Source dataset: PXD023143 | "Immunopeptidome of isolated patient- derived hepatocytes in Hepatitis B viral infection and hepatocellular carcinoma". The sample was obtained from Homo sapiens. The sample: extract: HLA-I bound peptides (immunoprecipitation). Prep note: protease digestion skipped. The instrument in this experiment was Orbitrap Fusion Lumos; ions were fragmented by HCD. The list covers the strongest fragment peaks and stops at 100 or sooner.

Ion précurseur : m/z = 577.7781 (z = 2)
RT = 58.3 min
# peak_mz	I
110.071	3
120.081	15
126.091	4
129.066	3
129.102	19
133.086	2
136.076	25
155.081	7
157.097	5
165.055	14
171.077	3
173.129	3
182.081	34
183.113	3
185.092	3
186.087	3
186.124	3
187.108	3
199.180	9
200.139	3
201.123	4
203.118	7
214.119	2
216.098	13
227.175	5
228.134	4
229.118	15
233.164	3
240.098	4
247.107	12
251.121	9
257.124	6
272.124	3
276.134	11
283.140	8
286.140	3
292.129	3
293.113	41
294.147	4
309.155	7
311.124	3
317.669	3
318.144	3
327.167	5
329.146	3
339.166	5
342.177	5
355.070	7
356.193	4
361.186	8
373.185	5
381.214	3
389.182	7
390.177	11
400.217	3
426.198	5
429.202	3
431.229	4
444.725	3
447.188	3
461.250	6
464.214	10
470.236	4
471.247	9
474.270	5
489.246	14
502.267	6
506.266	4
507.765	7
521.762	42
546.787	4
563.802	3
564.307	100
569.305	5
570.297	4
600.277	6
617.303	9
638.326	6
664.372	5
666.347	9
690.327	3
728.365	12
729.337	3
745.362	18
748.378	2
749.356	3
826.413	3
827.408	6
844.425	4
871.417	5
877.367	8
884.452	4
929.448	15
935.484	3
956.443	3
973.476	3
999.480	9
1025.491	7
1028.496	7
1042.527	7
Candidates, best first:
1. FQNVQQVEY - high, 99%
Elemental formula: C52H75N13O17
Calculated mass: 1153.5404 Da
Backbone bonds with an ion: 7 of 8
Protein: E3 ubiquitin-protein ligase RNF213 (RNF213, Q63HN8)
Organism: Homo sapiens
Order not fixed by the main ion series: F1-Q2
Peak annotations:
* 182.081 = y1 +Y
* 311.124 = y2 +E
* 276.134 = b2 +FQ
* 390.177 = b3 +N
* 489.246 = b4 +V
* 617.303 = b5 +Q
* 745.362 = b6 +Q
* 844.425 = b7 +V
* 973.476 = b8 +E
* 293.113 = y2-H2O
* 600.277 = b5-NH3
* 826.413 = b7-H2O
* 827.408 = b7-NH3
* 956.443 = b8-NH3
* 461.250 = a4
* 342.177 = QNV internal
* 356.193 = VQQ internal
* 470.236 = QNVQ internal
* 120.081 = imm F
* 136.076 = imm Y